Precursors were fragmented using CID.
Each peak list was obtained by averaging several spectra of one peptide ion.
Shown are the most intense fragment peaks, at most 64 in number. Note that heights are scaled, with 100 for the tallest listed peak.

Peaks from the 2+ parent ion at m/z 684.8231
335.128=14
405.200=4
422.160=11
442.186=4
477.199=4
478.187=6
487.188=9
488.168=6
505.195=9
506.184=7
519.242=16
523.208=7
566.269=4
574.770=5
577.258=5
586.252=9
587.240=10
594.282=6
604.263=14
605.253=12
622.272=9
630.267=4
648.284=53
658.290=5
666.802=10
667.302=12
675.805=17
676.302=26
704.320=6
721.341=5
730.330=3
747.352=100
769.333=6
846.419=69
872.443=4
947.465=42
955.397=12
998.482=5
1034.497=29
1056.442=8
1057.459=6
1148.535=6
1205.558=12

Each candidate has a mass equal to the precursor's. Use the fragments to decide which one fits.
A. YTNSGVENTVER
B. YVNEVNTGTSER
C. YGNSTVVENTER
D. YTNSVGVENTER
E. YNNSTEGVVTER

The answer is YGNSTVVENTER, option C.

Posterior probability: 99%
Fragment ions: 405.200 y3 | 519.242 y4 | 648.284 y5 | 747.352 y6 | 846.419 y7 | 947.465 y8 | 1034.497 y9 | 1148.535 y10 | 574.770 y10++ | 1205.558 y11 | 335.128 b3 | 422.160 b4 | 523.208 b5 | 622.272 b6 | 721.341 b7 | 730.330 y6-NH3 | 594.282 y11-H2O++ | 505.195 b5-H2O | 506.184 b5-NH3 | 604.263 b6-H2O | 605.253 b6-NH3 | 704.320 b7-NH3 | 675.805 prec-H2O++ | 676.302 prec-NH3++